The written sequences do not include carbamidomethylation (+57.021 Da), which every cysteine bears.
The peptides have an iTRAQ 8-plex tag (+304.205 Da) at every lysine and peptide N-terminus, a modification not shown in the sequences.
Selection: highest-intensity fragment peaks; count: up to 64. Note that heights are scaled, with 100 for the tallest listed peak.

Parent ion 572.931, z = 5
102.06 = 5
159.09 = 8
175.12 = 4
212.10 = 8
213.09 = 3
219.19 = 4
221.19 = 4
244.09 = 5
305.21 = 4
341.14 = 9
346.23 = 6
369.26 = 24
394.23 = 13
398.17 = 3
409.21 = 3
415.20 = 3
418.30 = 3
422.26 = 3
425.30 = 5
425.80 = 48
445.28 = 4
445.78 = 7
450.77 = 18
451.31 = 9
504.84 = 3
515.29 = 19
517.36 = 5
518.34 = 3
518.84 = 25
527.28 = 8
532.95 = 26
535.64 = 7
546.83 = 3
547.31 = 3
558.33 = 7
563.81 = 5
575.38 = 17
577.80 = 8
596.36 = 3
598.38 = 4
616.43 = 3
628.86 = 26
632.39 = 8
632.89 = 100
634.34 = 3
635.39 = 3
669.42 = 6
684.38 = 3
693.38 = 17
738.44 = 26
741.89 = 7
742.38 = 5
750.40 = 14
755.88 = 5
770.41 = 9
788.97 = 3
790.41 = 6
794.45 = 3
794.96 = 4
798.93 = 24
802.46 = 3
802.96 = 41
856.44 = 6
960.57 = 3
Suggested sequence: KIWLDPNEINEIALANSRR
Certainty: 99%
Other possibilities: none
Chemical formula: C113[13C]14H210N36[15N]2O36 | Calculated monoisotopic mass: 2859.6180 Da | Backbone bonds with an ion: 12 of 18 | Measured neutral mass: 2859.619 Da
Peak assignments:
| m/z | ion |
|---|---|
| 175.12 | y1 |
| 394.23 | y7++ |
| 450.77 | y8++ |
| 515.29 | y9++ |
| 628.86 | y11++ |
| 693.38 | y12++ |
| 750.40 | y13++ |
| 798.93 | y14++ |
| 532.95 | y14+++ |
| 856.44 | y15++ |
| 369.26 | b1++ |
| 425.80 | b2++ |
| 518.84 | b3++ |
| 575.38 | b4++ |
| 632.89 | b5++ |
| 738.44 | b7++ |
| 802.96 | b8++ |
| 684.38 | y12-H2O++ |
| 741.89 | y13-NH3++ |
| 790.41 | y14-NH3++ |
| 794.45 | b8-NH3++ |
| 212.10 | PN internal |
| 213.09 | DP internal |
| 244.09 | NE internal |
| 341.14 | PNE internal |
| 415.20 | WLD internal |
| 102.06 | immonium E |
| 159.09 | immonium W |
| 305.21 | intact tag |
| 794.96 | b8-NH3++ 13C |

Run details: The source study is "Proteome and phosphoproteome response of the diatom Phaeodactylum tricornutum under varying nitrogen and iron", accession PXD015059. Organism of origin: Phaeodactylum tricornutum. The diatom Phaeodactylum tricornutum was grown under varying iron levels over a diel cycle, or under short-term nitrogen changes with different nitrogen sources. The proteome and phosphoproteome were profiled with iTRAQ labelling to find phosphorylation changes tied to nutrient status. Trypsin digestion, iTRAQ 8-plex labelling, fractionation, IMAC phosphopeptide enrichment for phospho runs, LC-MS/MS on LTQ Orbitrap Velos or Velos Pro. Recorded for this sample: material: cells. The proteins had been digested by trypsin. Instrument | LTQ Orbitrap Velos.